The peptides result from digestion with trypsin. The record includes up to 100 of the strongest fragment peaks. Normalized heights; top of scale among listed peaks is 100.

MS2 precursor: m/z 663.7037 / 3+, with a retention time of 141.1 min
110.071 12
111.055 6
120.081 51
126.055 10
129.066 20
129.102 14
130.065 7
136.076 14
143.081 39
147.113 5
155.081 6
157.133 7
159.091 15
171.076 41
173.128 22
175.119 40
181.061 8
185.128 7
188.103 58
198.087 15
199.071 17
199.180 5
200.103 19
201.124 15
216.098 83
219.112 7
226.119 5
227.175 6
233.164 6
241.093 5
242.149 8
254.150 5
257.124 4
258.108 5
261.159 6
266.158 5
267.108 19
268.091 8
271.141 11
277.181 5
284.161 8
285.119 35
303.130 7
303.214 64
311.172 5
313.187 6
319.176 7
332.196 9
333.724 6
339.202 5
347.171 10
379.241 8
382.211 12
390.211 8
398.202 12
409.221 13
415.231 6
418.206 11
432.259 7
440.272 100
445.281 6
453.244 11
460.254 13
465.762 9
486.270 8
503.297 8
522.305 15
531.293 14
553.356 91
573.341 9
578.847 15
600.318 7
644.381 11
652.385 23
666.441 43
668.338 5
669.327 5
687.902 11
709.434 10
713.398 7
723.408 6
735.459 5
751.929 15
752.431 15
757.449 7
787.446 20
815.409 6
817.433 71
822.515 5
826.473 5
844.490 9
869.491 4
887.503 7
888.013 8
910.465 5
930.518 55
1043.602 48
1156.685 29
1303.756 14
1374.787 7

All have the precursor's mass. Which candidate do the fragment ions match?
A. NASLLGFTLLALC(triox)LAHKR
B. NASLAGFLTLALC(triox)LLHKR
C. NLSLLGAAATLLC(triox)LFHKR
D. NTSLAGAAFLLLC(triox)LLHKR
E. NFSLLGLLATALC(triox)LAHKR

Answer: D, NTSLAGAAFLLLC(triox)LLHKR. Matched b and y fragment ions: 3 for A, 11 for B, 3 for C, 24 for D and 3 for E.

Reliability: good, 90%
Fragment matches:
y1 175.119
y2 303.214
y3 440.272
y4 553.356
y4++ 277.181
y5 666.441
y5++ 333.724
y6 817.433
y6++ 409.221
y7 930.518
y7++ 465.762
y8 1043.602
y8++ 522.305
y9 1156.685
y9++ 578.847
y10 1303.756
y10++ 652.385
y11 1374.787
y11++ 687.902
y13++ 751.929
y14++ 787.446
y16++ 887.503
b2 216.098
b3 303.130
b2-H2O 198.087
b2-NH3 199.071
b3-H2O 285.119
b4-H2O 398.202
b8-H2O 668.338
b9-H2O 815.409
a2 188.103
internal AG 129.066
internal AA 143.081
internal LA-CO 157.133
internal SL-CO 173.128
internal LA 185.128
internal LL-CO 199.180
internal AGA 200.103
internal SL 201.124
internal AF 219.112
internal LL 227.175
internal FL-CO 233.164
internal LAG 242.149
internal FL 261.159
internal AGAA 271.141
internal LAGA 313.187
internal AFL 332.196
internal GAAF 347.171
internal AFLL 445.281
Imm-H 110.071
Imm-F 120.081
y13++ isotope 752.431
y16++ isotope 888.013